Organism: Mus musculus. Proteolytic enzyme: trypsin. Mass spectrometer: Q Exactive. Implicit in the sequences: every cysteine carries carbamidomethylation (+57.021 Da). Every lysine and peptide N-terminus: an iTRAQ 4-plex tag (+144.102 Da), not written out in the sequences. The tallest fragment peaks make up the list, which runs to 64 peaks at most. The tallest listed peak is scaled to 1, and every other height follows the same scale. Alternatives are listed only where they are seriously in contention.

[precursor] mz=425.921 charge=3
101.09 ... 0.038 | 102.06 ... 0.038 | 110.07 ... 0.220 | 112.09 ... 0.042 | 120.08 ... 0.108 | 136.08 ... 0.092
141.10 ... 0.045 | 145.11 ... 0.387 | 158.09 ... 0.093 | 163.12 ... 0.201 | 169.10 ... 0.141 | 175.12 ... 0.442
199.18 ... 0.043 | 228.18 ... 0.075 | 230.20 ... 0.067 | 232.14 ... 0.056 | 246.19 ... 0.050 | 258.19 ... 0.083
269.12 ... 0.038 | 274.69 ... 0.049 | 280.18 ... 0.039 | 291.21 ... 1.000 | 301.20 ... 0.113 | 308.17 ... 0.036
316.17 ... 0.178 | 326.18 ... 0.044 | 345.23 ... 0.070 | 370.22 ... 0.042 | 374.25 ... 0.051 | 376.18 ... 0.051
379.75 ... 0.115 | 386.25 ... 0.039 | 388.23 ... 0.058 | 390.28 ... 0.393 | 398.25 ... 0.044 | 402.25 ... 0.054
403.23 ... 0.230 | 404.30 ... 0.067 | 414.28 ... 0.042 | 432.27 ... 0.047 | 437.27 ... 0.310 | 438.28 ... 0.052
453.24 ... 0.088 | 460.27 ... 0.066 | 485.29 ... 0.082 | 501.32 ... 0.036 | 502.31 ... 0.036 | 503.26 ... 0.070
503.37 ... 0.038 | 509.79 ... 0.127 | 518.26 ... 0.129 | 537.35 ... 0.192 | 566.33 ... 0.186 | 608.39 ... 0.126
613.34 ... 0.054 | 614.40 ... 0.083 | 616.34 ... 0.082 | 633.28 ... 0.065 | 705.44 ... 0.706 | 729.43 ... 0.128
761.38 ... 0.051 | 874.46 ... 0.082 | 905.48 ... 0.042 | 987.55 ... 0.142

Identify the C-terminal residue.
Arginine, symbol R.

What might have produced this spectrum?
LIKDDVER, 99%

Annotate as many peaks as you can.
y1 = 175.12 | cleaved tag = 145.11 | b5++ = 437.27 | y3 = 403.23 | y4 = 518.26 | y7++ = 509.79 | b4++ = 379.75 | y1-NH3 = 158.09 | y6++ = 453.24 | b1 = 258.19 | int IKDD = 616.34 | int KDD = 503.26 | a1 = 230.20 | y5 = 633.28 | y6 = 905.48 | imm(R-NH3) = 112.09 | imm(E) = 102.06 | int IKD = 501.32

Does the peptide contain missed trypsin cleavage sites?
1 altogether: after K3.